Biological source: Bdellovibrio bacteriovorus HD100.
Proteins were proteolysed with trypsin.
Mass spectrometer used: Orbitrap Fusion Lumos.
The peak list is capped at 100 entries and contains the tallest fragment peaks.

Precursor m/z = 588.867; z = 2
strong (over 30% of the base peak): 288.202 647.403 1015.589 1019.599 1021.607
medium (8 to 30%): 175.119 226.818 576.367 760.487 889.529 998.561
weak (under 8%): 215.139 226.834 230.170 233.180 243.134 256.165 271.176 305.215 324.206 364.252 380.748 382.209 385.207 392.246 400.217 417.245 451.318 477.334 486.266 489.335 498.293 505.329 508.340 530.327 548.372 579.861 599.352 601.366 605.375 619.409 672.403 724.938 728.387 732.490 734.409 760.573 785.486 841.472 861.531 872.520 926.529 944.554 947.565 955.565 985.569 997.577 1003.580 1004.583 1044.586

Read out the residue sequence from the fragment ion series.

For precursor m/z 588.867 and charge 2+: neutral mass 1175.719 Da.

Reading the y ions from the C-terminus, with water plus a proton (19.018) as the start:
y1 175.119: +156.101 = R
y2 288.202: +113.083 = L/I
y3 417.245: +129.043 = E
y4 530.327: +113.082 = L/I
y5 601.366: +71.039 = A
y6 672.403: +71.037 = A
y7 785.486: +113.083 = L/I
Remainder from the last y ion to MH+: 391.24 = S with the terminal +304.21

b series, reading in from the N-terminus, initial value a proton (1.007):
b1 392.246: +391.239 = S with the terminal +304.21
b2 505.329: +113.083 = L/I
b3 576.367: +71.038 = A
b4 647.403: +71.036 = A
b5 760.487: +113.084 = L/I
b6 889.529: +129.042 = E
From the last b ion to the whole peptide (MH+, less water): 269.19 = a mass that would fit L/I + R

matched_peptide = (tmtpro)-SLAAIEIR; calculated_mass = 1175.720 Da. The masses do not tell L from I, so that choice is not read from the ladders.

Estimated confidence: high
Explained peaks: {"y(1)": 175.119, "internal IE-CO": 215.139, "internal IE": 243.134, "internal LAA": 256.165, "y(2)-NH3": 271.176, "y(2)": 288.202, "whole tag": 305.215, "a(1)": 364.252, "internal AAIE": 385.207, "b(1)": 392.246, "y(3)-NH3": 400.217, "y(3)": 417.245, "a(2)": 477.334, "b(2)": 505.329, "y(4)": 530.327, "a(3)": 548.372, "b(3)": 576.367, "precursor-H2O²⁺": 579.861, "y(5)": 601.366, "a(4)": 619.409, "b(4)": 647.403, "y(6)": 672.403, "a(5)": 732.490, "b(5)": 760.487, "y(7)": 785.486, "a(6)": 861.531, "b(6)": 889.529}